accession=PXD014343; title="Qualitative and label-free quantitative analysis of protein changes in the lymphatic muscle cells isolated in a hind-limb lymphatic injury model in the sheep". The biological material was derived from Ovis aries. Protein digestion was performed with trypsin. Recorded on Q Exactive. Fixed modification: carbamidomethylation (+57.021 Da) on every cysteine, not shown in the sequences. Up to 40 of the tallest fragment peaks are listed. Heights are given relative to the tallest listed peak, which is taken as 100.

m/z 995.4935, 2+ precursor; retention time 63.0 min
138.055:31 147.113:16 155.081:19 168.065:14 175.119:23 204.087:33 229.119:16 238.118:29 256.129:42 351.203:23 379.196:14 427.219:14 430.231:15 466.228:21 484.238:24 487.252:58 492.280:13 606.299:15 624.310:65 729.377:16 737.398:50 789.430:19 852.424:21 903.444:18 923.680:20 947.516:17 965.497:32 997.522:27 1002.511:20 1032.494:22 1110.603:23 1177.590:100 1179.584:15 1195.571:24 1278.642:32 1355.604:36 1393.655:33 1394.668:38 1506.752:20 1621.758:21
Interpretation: GPTLDIDTPDIDIHGPEGK
Match confidence: 99%
Next best: none close
Modifications: none | Formula: C86H136N22O32 | Monoisotopic mass: 1988.9691 Da | Intensity explained: 65% | Residues whose order the peaks leave open: G1-P2, P9-D10, P16-G18
Peak identities: 1177.59 -> y11 | 624.31 -> y6 | 487.25 -> y5 | 737.40 -> y7 | 256.13 -> b3 | 1394.67 -> y13 M+1 | 1393.66 -> y13 | 965.50 -> y9 | 1278.64 -> y12 | 238.12 -> b3-H2O | 484.24 -> b5 | 351.20 -> b4-H2O | 852.42 -> y8 | 1621.76 -> y15 | 466.23 -> b5-H2O | 1506.75 -> y14 | 155.08 -> b2 | 147.11 -> y1 | 229.12 -> int LD | 606.30 -> y6-H2O | 430.23 -> y4 | 427.22 -> int PTLD